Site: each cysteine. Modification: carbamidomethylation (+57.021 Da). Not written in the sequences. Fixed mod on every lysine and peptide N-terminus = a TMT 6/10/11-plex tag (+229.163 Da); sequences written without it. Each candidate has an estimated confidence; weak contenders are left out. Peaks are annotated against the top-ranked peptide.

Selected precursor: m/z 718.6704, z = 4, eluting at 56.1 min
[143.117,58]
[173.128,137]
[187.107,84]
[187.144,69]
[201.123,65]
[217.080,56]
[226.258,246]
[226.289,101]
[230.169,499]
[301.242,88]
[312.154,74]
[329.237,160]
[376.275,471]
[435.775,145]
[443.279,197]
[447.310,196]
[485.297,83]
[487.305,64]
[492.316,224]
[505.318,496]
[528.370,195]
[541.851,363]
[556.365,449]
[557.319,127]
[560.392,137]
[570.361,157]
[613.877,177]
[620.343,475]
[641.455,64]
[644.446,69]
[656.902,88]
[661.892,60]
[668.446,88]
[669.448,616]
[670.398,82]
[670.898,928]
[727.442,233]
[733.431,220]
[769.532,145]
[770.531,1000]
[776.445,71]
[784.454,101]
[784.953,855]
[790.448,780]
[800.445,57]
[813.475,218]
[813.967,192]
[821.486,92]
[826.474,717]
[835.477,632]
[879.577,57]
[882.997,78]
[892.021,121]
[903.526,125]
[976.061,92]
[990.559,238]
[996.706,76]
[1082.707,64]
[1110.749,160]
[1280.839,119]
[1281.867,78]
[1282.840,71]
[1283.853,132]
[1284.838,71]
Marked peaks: internal-SI-CO 173.128, internal-VS 187.107, internal-SI 201.123, internal-DT 217.080, tag ion 230.169, y1 376.275, b4++ 435.775, y2-H2O 487.305, b5++ 492.316, y2 505.318, b6++ 541.851, b7++ 570.361, b8++ 613.877, y3 620.343, b2 644.446, b9-H2O++ 661.892, b9++ 670.898, b10++ 727.442, y4 733.431, b11-NH3++ 776.445, b11++ 784.953, y5 790.448, b12-H2O++ 826.474, b12++ 835.477, b13++ 892.021, y6 903.526, b15-H2O++ 976.061, y7 990.559
Proposed sequence: GKPEIVGSNLDTLVSIGLDEK (99%)
Molecular formula: C119[13C]12H222N27[15N]3O40
Calculated monoisotopic mass: 2870.6573 Da
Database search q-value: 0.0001
Source protein: Condensin complex subunit 1 (NCAPD2, Q15021)
Protein's organism: Homo sapiens

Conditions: The material is from Homo sapiens. Recorded for this sample: strain: SaOS-2; material: osteosarcoma cells; tmt mix: MST4 overexpression and empty vector control, three replicates each. Protein digestion was performed with trypsin. Acquisition: HCD on Orbitrap Fusion.